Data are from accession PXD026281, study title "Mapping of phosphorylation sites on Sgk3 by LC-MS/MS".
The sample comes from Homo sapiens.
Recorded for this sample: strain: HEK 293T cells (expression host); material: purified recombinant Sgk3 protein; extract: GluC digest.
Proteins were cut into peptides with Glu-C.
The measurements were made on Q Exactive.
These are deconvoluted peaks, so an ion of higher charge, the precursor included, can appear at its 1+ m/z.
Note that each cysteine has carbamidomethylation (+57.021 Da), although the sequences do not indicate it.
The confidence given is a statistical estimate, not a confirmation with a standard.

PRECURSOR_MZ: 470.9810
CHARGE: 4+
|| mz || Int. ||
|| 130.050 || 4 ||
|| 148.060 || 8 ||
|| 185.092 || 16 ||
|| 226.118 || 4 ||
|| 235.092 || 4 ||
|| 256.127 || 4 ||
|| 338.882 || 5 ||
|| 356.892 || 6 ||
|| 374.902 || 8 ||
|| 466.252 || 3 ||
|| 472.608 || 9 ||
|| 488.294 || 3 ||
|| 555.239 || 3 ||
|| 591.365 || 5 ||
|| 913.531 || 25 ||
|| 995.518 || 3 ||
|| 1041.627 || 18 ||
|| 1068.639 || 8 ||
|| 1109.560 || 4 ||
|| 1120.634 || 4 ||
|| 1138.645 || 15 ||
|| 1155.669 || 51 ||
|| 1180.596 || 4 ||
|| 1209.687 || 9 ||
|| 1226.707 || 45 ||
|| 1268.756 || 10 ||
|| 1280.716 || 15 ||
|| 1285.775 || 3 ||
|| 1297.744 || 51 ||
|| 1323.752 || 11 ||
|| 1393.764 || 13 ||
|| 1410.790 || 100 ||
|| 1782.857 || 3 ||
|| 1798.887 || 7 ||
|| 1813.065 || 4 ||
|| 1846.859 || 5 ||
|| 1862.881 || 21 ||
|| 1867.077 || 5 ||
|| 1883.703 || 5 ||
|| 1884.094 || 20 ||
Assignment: QDAKEEANKAM(+15.99)GKKTSE
Est. probability: 90%
Mods: oxidation on M11
Formula: C75H129N23O31S
Source protein: Peptidyl-prolyl cis-trans isomerase FKBP5 (FKBP5, Q13451)
Residues: 419-435
Neutral mass: 1879.895 Da
Explained peaks:
  130.050 y1-H2O
  148.060 y1
  235.092 y2
  555.239 b5-NH3
  995.518 y9
  1109.560 y10
  1180.596 y11